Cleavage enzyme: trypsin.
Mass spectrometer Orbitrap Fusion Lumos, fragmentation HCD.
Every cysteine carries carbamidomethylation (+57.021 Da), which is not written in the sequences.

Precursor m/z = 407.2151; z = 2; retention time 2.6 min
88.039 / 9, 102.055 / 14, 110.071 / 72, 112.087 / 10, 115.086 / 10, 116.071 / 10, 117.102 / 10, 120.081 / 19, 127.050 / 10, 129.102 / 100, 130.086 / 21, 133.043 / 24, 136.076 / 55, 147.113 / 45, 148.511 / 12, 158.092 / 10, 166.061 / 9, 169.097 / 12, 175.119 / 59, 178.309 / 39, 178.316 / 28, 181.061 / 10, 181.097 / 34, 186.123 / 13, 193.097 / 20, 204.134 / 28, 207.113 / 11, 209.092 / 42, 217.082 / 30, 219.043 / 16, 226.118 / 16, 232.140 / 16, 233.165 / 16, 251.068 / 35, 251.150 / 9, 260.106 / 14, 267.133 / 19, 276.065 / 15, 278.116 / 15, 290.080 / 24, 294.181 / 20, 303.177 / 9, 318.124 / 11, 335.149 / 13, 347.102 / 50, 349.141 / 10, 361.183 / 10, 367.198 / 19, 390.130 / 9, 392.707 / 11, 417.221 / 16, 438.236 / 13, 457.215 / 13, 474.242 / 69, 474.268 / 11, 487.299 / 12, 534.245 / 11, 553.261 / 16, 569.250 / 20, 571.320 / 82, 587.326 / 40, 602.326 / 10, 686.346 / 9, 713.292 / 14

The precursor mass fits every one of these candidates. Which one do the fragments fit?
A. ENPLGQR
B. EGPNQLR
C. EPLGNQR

Selected: C, EPLGNQR. How many b and y ions does each candidate match? 2 for A, 1 for B and 5 for C.

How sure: 99%
Peak annotations:
102.055  a_1+
112.087  immonium R-NH3
158.092  y_1-NH3+
175.119  y_1+
209.092  b_2-H2O+
303.177  y_2+
417.221  y_3+
457.215  y_4-NH3+
474.242  y_4+
587.326  y_5+